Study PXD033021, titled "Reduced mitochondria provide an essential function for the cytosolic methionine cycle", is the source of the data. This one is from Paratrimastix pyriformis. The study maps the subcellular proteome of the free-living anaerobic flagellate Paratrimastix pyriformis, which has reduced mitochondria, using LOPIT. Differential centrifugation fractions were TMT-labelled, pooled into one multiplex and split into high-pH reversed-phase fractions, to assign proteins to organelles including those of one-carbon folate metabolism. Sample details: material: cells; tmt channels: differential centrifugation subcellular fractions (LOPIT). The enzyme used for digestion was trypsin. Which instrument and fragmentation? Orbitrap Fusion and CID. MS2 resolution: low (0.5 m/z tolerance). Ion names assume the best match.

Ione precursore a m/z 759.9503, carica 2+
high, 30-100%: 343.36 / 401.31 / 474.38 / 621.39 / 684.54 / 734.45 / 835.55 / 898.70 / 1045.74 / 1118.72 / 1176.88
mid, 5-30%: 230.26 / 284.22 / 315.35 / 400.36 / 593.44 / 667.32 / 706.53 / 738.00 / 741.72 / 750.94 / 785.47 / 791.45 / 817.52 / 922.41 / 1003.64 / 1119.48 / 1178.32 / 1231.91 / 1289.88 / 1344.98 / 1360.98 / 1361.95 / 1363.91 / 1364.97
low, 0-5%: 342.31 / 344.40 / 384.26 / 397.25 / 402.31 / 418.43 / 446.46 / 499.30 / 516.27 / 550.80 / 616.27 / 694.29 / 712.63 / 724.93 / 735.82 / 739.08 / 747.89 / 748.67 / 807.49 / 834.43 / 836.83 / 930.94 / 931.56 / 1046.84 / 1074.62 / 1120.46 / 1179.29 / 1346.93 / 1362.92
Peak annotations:
y3+ +LLR 401.31
y4+ +D 516.27
y6+ +PA 684.54
y7+ +T 785.47
y8+ +L 898.70
y9+ +F 1045.74
y10+ +M 1176.88
b1+ +[TMT6plex]-I 343.36
b2+ +M 474.38
b3+ +F 621.39
b4+ +L 734.45
b5+ +T 835.55
b7+ +PA 1003.64
b8+ +D 1118.72
b9+ +L 1231.91
b10+ +L 1344.98
y4-NH3+ 499.30
b5-H2O+ 817.52
a1+ 315.35
a2+ 446.46
a3+ 593.44
a4+ 706.53
p-H2O++ 750.94
y3+ iso1 402.31
y9+ iso1 1046.84
Ranking:
1) [TMT6plex]-IMFLTPADLLR (confident, 99%)
Monoisotopic mass: 1517.8843 Da
Mass error: +1.2 ppm
Cleavages seen: 9 of 10
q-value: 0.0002
From protein: RING-type domain-containing protein (PAPYR_2627, A0ABQ8UUW8)
Measured neutral mass: 1517.886 Da